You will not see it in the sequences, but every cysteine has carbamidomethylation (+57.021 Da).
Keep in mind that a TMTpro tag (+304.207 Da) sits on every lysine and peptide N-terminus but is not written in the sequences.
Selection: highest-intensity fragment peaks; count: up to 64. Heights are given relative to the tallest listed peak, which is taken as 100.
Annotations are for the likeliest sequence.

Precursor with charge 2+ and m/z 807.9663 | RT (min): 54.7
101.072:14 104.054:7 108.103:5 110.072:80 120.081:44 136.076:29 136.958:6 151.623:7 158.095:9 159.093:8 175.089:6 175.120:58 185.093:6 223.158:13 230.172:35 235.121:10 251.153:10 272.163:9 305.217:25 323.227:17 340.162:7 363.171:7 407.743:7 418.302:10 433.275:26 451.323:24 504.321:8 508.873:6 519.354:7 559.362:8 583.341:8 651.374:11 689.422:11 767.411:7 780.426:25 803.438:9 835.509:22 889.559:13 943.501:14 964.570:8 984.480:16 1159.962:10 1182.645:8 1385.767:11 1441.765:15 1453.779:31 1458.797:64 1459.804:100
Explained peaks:
- 175.120: y(1)+
- 559.362: y(5)+
- 835.509: y(7)+
- 1182.645: y(10)+
- 433.275: b(1)+
- 504.321: b(2)+
- 651.374: b(3)+
- 780.426: b(4)+
- 943.501: b(5)+
- 158.095: y(1)-NH3+
- 272.163: int. SIA
- 101.072: Imm-Q
- 120.081: Imm-F
- 136.076: Imm-Y
- 305.217: cleaved tag
Peptide call: QAFEYISIALR [99%]
Formula: C69[13C]7H120N16[15N]2O20
Calculated mass: 1613.9102 Da
Explained intensity: 35%
Bond coverage: 7 of 10
Taxon: Mus musculus
Precursor neutral mass: 1613.918 Da
Residues the ladder does not order: S7-L10

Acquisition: Biological source: Mus musculus. Recorded for this sample: material: medial prefrontal cortex. Protease: trypsin. Mass spectrometer used: Orbitrap Fusion Lumos.